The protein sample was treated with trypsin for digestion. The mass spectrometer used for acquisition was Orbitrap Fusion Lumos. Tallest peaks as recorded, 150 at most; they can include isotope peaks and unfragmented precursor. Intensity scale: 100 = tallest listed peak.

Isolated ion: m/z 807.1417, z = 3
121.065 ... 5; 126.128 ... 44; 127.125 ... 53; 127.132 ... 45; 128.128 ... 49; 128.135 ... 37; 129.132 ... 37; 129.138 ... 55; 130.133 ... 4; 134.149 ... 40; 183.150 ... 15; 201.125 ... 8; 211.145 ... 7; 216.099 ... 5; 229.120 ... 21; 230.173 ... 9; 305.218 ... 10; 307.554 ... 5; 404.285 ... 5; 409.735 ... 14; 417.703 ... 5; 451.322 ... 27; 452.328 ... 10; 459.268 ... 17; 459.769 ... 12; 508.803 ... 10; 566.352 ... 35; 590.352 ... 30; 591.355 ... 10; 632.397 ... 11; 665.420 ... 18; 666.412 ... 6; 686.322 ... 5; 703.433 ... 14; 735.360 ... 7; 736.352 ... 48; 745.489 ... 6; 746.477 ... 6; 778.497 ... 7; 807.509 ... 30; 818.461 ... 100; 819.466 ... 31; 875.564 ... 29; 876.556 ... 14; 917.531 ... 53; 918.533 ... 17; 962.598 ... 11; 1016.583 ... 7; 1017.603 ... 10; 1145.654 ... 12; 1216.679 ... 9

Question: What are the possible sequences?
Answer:
* [TMTpro]-DGLLDVVEALQSPLVDK[TMTpro], secure, 99%

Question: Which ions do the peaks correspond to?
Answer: reporter at 126.128, reporter at 127.125, reporter at 127.132, reporter at 128.128, reporter at 128.135, reporter at 129.132, reporter at 129.138, reporter at 130.133, reporter at 134.149, internal PL-CO at 183.150, internal LD-CO at 201.125, internal PL at 211.145, internal QS at 216.099, internal LD at 229.120, intact tag at 305.218, y1 at 451.322, y1 M+1 at 452.328, y2 at 566.352, b3 at 590.352, b3 M+1 at 591.355, y3 at 665.420, b4 at 703.433, y4 at 778.497, b5 at 818.461, b5 M+1 at 819.466, y5 at 875.564, b6 at 917.531, b6 M+1 at 918.533, y6 at 962.598, b7 at 1016.583, b8 at 1145.654, b9 at 1216.679

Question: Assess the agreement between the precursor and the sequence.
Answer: The theoretical value, m/z 807.1362, yields a relative error of +6.8 ppm.